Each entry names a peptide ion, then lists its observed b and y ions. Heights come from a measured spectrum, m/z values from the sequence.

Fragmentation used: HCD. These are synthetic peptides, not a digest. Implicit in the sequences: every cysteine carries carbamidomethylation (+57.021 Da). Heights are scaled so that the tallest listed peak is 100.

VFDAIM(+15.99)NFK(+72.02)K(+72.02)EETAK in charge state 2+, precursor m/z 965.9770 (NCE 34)
147.113 45 y1
218.150 30 y2
247.144 30 b2
319.198 24 y3
362.171 100 b3
433.208 41 b4
448.240 26 y4
546.292 11 b5
577.283 32 y5
777.399 63 y6
977.515 34 y7
1124.583 28 y8
1238.626 43 y9
1385.662 19 y10

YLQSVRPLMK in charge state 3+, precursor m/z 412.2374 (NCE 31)
147.113 91 y1
244.649 2 y4++
277.155 27 b2
278.153 42 y2
322.699 16 y5++
372.233 2 y6++
374.211 1 b6++
405.213 5 b3
415.749 32 y7++
422.737 1 b7++
479.779 100 y8++
488.290 15 y4
536.321 91 y9++
644.391 10 y5
743.460 12 y6
747.415 1 b6
830.492 55 y7
957.552 2 b8
958.550 5 y8

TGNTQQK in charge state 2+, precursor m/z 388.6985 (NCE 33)
147.113 92 y1
159.076 12 b2
273.119 65 b3
275.171 100 y2
403.230 91 y3

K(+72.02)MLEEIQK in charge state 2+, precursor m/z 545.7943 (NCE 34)
147.113 36 y1
275.171 30 y2
332.164 34 b2
388.255 21 y3
445.248 21 b3
517.298 20 y4
574.291 6 b4
646.341 30 y5
703.333 12 b5
759.425 100 y6
816.417 3 b6
890.465 53 y7

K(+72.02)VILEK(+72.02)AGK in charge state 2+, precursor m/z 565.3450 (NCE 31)
147.113 76 y1
204.134 13 y2
275.171 21 y3
300.192 74 b2
359.211 3 y6++
413.276 31 b3
415.753 3 y7++
428.263 16 b6++
475.287 19 y4
492.292 5 b8++
526.360 3 b4
604.330 33 y5
717.414 45 y6
830.498 100 y7
929.567 12 y8

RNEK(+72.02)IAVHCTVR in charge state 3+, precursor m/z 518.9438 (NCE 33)
175.119 33 y1
271.151 3 b2
274.187 7 y2
300.659 44 b4++
357.201 21 b5++
375.235 29 y3
392.719 14 b6++
400.194 23 b3
510.783 17 b8++
600.310 99 b4
713.394 69 b5
784.431 100 b6
883.500 97 b7
1020.559 4 b8

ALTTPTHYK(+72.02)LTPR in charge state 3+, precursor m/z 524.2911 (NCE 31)
175.119 51 y1
185.128 49 b2
272.172 19 y2
343.713 1 y5++
361.695 2 b7++
373.219 15 y3
387.224 1 b4
425.245 7 y6++
443.227 3 b8++
486.303 15 y4
493.775 47 y7++
544.298 11 y8++
585.324 2 b6
592.825 100 y9++
643.349 22 y10++
650.351 1 b11++
686.420 21 y5
693.872 32 y11++
698.877 20 b12++
750.414 4 y12++
849.483 30 y6
986.542 10 y7
1087.589 8 y8
1184.642 22 y9

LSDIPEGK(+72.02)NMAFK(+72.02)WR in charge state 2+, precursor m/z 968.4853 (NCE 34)
175.119 41 y1
201.123 42 b2
316.150 69 b3
361.198 11 y2
561.314 19 y3
708.383 18 y4
754.372 22 y11++
779.420 23 y5
910.460 17 y6
1024.503 24 y7
1224.619 7 y8
1281.641 46 y9
1410.683 19 y10
1507.736 100 y11

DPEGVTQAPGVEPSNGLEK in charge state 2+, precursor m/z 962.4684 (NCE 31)
147.113 6 y1
213.087 14 b2
276.155 6 y2
342.130 8 b3
389.239 2 y3
399.151 39 b4
446.261 6 y4
498.219 38 b5
560.304 2 y5
563.791 9 y11++
599.267 29 b6
647.336 5 y6
727.326 19 b7
744.389 41 y7
791.907 2 y16++
798.363 35 b8
856.429 5 y17++
873.431 13 y8
904.955 1 y18++
952.437 2 b10
1029.521 4 y10
1051.505 1 b11
1126.574 100 y11
1197.611 22 y12
1325.670 6 y13
1426.717 15 y14
1525.786 2 y15
1582.807 1 y16
1711.850 1 y17

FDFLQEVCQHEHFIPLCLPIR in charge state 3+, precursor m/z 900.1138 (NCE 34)
175.119 23 y1
263.103 57 b2
288.203 5 y2
385.256 12 y3
410.171 40 b3
498.340 5 y4
658.370 7 y5
766.414 3 y12++
771.455 5 y6
780.356 3 b6
868.507 100 y7
910.458 9 y14++
959.993 9 y15++
981.591 20 y8
1024.514 14 y16++
1128.660 21 y9
1145.085 4 y18++
1265.719 29 y10
1394.761 10 y11
1531.820 6 y12

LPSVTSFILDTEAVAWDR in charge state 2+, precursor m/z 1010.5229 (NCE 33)
175.119 62 y1
211.144 28 b2
290.146 7 y2
298.176 36 b3
397.245 11 b4
476.225 11 y3
498.292 6 b5
547.262 23 y4
585.324 4 b6
646.331 11 y5
717.368 37 y6
718.364 7 y12++
732.393 7 b7
845.477 3 b8
846.410 12 y7
947.458 92 y8
1062.485 56 y9
1175.569 100 y10
1288.653 66 y11
1435.722 43 y12
1522.754 58 y13
1623.801 59 y14
1722.870 9 y15
1809.902 17 y16
1906.954 1 y17

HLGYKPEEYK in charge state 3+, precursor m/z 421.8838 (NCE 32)
147.113 50 y1
251.150 95 b2
300.169 4 b5++
308.172 32 b3
310.176 34 y2
333.161 67 y5++
348.695 11 b6++
397.208 12 y6++
439.219 13 y3
471.235 44 b4
477.738 18 b8++
478.740 2 y7++
507.251 32 y8++
559.269 9 b9++
563.793 34 y9++
568.261 24 y4
599.330 8 b5
665.314 100 y5
793.409 6 y6
954.468 1 b8
956.472 3 y7
1013.494 1 y8